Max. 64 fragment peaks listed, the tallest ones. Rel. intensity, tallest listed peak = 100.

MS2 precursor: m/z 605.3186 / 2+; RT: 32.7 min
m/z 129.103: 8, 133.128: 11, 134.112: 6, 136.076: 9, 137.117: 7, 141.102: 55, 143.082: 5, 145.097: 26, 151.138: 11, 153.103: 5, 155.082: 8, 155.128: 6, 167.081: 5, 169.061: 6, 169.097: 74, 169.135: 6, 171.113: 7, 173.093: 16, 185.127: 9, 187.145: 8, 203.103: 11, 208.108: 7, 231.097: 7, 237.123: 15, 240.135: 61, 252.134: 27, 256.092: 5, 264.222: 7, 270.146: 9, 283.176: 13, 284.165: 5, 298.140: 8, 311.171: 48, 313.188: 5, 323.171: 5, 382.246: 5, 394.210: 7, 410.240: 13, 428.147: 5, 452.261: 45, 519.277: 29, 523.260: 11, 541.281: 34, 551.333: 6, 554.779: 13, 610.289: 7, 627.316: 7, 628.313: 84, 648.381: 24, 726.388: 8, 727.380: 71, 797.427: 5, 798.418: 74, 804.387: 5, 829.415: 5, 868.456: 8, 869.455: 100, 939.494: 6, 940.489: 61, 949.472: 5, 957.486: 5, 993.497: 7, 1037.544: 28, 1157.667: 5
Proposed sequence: TAPAAAVSPMQR[Label:13C(6)15N(4)]
Estimated confidence: 99%
Mods: a heavy SILAC label on R12
Molecular formula: C44[13C]6H86N12[15N]4O16S
Backbone bonds with an ion: 9 of 11
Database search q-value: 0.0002
Protein: Cytospin-B (SPECC1, Q5M775)
Protein positions: 856-867
Organism: Homo sapiens
Neutral mass: 1208.623 Da
Peak labels: y1 185.127, y2 313.188, y4 541.281, y5 628.313, y6 727.380, y7 798.418, y8 869.455, y9 940.489, y10 1037.544, y10²⁺ 519.277, b2 173.093, b3 270.146, b2-H2O 155.082, b3-H2O 252.134, b4-H2O 323.171, b5-H2O 394.210, a2 145.097, internal AP-CO 141.102, internal AA 143.082, internal AP 169.097, internal AV 171.113, internal APA 240.135, internal APAA 311.171, internal PAAAV 410.240

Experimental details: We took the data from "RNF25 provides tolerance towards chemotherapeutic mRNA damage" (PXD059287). The sample originates from Homo sapiens. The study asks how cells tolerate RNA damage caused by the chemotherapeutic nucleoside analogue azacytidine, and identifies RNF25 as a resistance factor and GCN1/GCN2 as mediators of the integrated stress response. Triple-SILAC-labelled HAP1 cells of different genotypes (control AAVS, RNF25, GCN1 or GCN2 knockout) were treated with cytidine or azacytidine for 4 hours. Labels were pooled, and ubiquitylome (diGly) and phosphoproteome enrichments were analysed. Recorded for this sample: strain: HAP1; material: cells; dose: 5 µM; time: 4 hours; extract: diGly (ubiquitin remnant) peptide enrichment. Enzyme used for proteolysis: trypsin. Which instrument and fragmentation? Q Exactive Plus and HCD.